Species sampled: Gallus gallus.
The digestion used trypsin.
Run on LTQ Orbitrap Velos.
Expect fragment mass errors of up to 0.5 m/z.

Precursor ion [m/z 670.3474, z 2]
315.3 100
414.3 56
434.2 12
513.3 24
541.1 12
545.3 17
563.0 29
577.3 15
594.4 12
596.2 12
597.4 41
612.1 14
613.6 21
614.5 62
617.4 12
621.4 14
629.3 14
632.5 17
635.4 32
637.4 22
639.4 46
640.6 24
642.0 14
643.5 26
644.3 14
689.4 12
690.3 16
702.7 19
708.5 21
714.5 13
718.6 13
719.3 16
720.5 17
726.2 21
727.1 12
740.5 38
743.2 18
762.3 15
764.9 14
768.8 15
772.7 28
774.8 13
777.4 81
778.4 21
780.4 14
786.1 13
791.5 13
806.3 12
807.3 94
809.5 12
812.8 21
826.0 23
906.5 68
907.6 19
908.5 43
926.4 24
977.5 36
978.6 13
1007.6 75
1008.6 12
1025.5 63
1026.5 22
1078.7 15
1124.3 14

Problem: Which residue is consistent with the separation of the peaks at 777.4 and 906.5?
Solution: The gap is 129.1, which matches glutamate (E), residue mass 129.0.

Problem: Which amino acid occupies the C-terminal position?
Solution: K, lysine.

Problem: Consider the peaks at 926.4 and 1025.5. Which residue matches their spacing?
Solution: The distance between the peaks is 99.1, which fits the residue mass of valine (V), 99.1.

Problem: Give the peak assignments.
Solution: y3 315.3, y4 414.3, y5 513.3, y6 614.5, y7 777.4, y8 906.5, y9 977.5, y10^2 563.0, b5 434.2, b9 926.4, b10 1025.5, b6-H2O 545.3, y6-NH3 or y11-H2O^2 597.4, y7 isotope 778.4, y8 isotope 907.6, y9 isotope 978.6, b10 isotope 1026.5

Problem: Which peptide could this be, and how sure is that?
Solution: AGSFAEYTVVPAK
Assignment confidence: 99%

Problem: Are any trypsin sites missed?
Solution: Zero.